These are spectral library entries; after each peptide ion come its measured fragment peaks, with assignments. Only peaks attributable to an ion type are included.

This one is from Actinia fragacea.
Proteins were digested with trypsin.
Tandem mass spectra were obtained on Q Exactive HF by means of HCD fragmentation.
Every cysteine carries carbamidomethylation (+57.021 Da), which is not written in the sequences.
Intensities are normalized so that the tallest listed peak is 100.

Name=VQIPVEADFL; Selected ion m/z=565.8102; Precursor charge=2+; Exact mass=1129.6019
| m/e | int | ion |
| ---: | ---: | ---: |
| 102.056 | 2 | imm(E) |
| 120.081 | 100 | imm(F) |
| 132.102 | 15 | y1 |
| 169.134 | 10 | internal PV-28 |
| 183.149 | 4 | internal IP-28 |
| 187.072 | 3 | internal AD |
| 197.129 | 14 | internal PV |
| 211.108 | 6 | b2-17 |
| 211.144 | 3 | internal IP |
| 228.135 | 49 | b2 |
| 229.118 | 3 | internal VE |
| 235.108 | 8 | internal DF-28 |
| 263.102 | 4 | internal DF |
| 279.171 | 14 | y2 |
| 298.103 | 5 | internal EAD-18 |
| 316.113 | 4 | internal EAD |
| 326.171 | 15 | internal PVE |
| 334.140 | 2 | internal ADF |
| 341.218 | 10 | b3 |
| 397.208 | 8 | internal PVEA |
| 438.270 | 2 | b4 |
| 512.235 | 45 | internal PVEAD |
| 537.339 | 4 | b5 |
| 659.305 | 3 | internal PVEADF |
| 666.382 | 5 | b6 |
| 852.446 | 2 | b8 |
P(correct): 99%

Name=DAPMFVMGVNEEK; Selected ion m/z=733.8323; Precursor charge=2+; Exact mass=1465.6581
| m/e | int | ion |
| ---: | ---: | ---: |
| 104.053 | 9 | imm(M) |
| 120.080 | 14 | imm(F) |
| 129.102 | 20 | y1-18 |
| 130.086 | 10 | y1-17 |
| 147.112 | 15 | y1 |
| 159.076 | 23 | a2 |
| 187.070 | 11 | b2 |
| 201.105 | 61 | internal PM-28 |
| 229.099 | 71 | internal PM |
| 244.092 | 19 | internal NE |
| 258.143 | 10 | y2-18 |
| 276.154 | 10 | y2 |
| 284.122 | 38 | b3 |
| 376.167 | 49 | internal PMF |
| 415.161 | 13 | b4 |
| 475.234 | 17 | internal PMFV |
| 519.238 | 35 | y4 |
| 562.229 | 10 | b5 |
| 618.306 | 11 | y5 |
| 640.802 | 22 | y11(2+) |
| 675.326 | 60 | y6 |
| 806.366 | 96 | y7 |
| 905.434 | 69 | y8 |
| 1052.502 | 100 | y9 |
| 1183.540 | 35 | y10 |
| 1280.592 | 10 | y11 |
P(correct): 99%

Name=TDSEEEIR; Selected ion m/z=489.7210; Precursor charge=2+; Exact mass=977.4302
| m/e | int | ion |
| ---: | ---: | ---: |
| 102.055 | 16 | imm(E) |
| 175.118 | 34 | y1 |
| 189.086 | 43 | a2 |
| 199.070 | 10 | b2-18 |
| 217.081 | 50 | b2 |
| 288.201 | 25 | y2 |
| 417.243 | 16 | y3 |
| 546.285 | 38 | y4 |
| 675.326 | 22 | y5 |
| 745.329 | 14 | y6-17 |
| 762.357 | 100 | y6 |
| 877.384 | 31 | y7 |
P(correct): 99%

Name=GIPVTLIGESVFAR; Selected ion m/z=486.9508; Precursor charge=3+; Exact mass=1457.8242
| m/e | int | ion |
| ---: | ---: | ---: |
| 102.055 | 31 | imm(E) |
| 120.081 | 44 | imm(F) |
| 143.118 | 100 | a2 |
| 169.134 | 39 | internal PV-28 |
| 171.113 | 22 | b2 |
| 175.119 | 41 | y1 |
| 187.072 | 14 | internal GE |
| 187.144 | 15 | internal TL-28 |
| 197.129 | 29 | internal PV |
| 201.123 | 13 | internal VT |
| 215.139 | 17 | internal TL |
| 219.113 | 12 | internal FA |
| 246.157 | 16 | y2 |
| 280.166 | 26 | internal PVT-18 |
| 298.176 | 29 | internal PVT |
| 393.224 | 71 | y3 |
| 411.260 | 44 | internal IPVT |
| 492.292 | 27 | y4 |
| 524.344 | 11 | internal PVTLI |
| 579.324 | 71 | y5 |
| 581.364 | 11 | b6 |
| 708.371 | 10 | y6 |
| 765.387 | 57 | y7 |
| 878.471 | 22 | y8 |
| 991.550 | 10 | y9 |
| 1092.596 | 29 | y10 |
P(correct): 99%